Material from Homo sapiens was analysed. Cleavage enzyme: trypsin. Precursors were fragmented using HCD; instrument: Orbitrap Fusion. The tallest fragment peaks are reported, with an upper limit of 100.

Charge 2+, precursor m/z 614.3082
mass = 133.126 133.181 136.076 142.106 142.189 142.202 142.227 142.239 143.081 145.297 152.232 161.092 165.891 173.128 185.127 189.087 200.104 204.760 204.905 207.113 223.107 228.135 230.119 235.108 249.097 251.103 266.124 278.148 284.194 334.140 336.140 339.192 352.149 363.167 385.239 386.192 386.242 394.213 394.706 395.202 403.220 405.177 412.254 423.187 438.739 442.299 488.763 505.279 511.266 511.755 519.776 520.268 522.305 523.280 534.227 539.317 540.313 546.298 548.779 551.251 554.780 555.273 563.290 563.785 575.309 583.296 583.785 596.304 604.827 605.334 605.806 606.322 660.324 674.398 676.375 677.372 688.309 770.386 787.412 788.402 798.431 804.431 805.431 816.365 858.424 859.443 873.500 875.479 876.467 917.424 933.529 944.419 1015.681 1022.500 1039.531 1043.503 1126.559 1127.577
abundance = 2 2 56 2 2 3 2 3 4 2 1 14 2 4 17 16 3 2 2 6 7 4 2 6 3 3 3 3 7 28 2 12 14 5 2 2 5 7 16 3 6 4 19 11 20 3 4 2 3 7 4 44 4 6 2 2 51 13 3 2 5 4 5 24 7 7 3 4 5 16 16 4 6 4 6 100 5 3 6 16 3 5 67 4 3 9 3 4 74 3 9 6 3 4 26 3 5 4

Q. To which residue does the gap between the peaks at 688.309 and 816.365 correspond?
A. For a gap of 128.056, the match is glutamine (Q), with residue mass 128.059.

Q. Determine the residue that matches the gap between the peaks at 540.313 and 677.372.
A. The gap amounts to 137.059; the matching residue is histidine (H) at residue mass 137.059.

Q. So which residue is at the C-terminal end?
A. Arginine, written R.

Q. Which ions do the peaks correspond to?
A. 185.127 = y1 +R[Label:13C(6)15N(4)] | 284.194 = y2 +V | 412.254 = y3 +Q | 540.313 = y4 +Q | 677.372 = y5 +H | 339.192 = y5++ | 805.431 = y6 +Q | 403.220 = y6++ | 876.467 = y7 +A | 438.739 = y7++ | 1039.531 = y8 +Y | 520.268 = y8++ | 1126.559 = y9 +S | 563.785 = y9++ | 189.087 = b2 +TS | 352.149 = b3 +Y | 423.187 = b4 +A | 551.251 = b5 +Q | 688.309 = b6 +H | 816.365 = b7 +Q | 944.419 = b8 +Q | 1043.503 = b9 +V | 522.305 = y4-H2O | 523.280 = y4-NH3 | 788.402 = y6-NH3 | 394.706 = y6-NH3++ | 859.443 = y7-NH3 | 1022.500 = y8-NH3 | 511.755 = y8-NH3++ | 554.780 = y9-H2O++ | 555.273 = y9-NH3++ | 334.140 = b3-H2O | 405.177 = b4-H2O | 336.140 = b6-NH3++ | 161.092 = a2 | 200.104 = internal AQ | 207.113 = internal YA-CO | 223.107 = internal SY-CO | 228.135 = internal QV | 235.108 = internal YA | 251.103 = internal SY | 266.124 = internal QH | 363.167 = internal YAQ | 136.076 = imm. Y

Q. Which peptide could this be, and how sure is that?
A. TSYAQHQQVR[Label:13C(6)15N(4)]
Certainty: almost certain, 99%
Lower-ranked matches: -

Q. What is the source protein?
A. Small ribosomal subunit protein eS1 (RPS3A, P61247), residues 153 to 162.

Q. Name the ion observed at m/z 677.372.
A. The peak at m/z 677.372 is the ion y5, which here means the last 5 residues (HQQVR), charge 1+.

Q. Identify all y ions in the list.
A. y1, y2, y3, y4, y5, y6, y7, y8 and y9.